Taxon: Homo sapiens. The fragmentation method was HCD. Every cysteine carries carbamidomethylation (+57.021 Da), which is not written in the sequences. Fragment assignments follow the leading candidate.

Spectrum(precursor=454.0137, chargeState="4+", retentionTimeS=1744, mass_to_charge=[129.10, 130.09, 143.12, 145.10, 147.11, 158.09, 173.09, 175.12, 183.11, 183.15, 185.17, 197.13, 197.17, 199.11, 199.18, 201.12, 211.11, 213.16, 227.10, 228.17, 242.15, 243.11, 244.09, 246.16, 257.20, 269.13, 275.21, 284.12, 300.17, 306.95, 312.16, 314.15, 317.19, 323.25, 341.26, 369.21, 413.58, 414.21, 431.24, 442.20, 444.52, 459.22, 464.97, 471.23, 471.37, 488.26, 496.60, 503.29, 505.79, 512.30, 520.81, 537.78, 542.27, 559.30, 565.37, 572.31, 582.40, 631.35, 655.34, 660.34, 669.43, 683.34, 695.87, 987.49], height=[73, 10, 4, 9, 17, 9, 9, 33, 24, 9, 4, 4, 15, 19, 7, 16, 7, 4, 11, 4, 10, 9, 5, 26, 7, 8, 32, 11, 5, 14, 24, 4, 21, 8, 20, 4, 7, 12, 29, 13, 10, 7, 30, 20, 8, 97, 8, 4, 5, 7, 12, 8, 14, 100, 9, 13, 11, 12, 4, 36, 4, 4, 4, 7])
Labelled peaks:
mz,ion
175.12,y1 +R
246.16,y2 +A
317.19,y3 +A
431.24,y4 +N
488.26,y5 +G
559.30,y6 +A
660.34,y7 +T
228.17,b2 +KV
341.26,b3 +L
582.40,b5 +LQ
669.43,b6 +S
520.81,b9++ +KDQ
158.09,y1-NH3
300.17,y3-NH3
414.21,y4-NH3
471.23,y5-NH3
542.27,y6-NH3
323.25,b3-H2O
565.37,b5-NH3
145.10,int(TA-CO)
173.09,int(TA)
185.17,int(VL-CO)
213.16,int(VL)
242.15,int(LQ)
243.11,int(AGN)
244.09,int(DQ)
314.15,int(AGNA)
459.22,int(QSKD)
Putative peptide: KVLLQSKDQITAGNAAR - 99%
Modifications: none | Monoisotopic mass: 1812.0217 Da | Mass error: +2.2 ppm | Matched intensity: 54% | Residues whose order the peaks leave open: K1-V2, L4-Q5, K7-Q9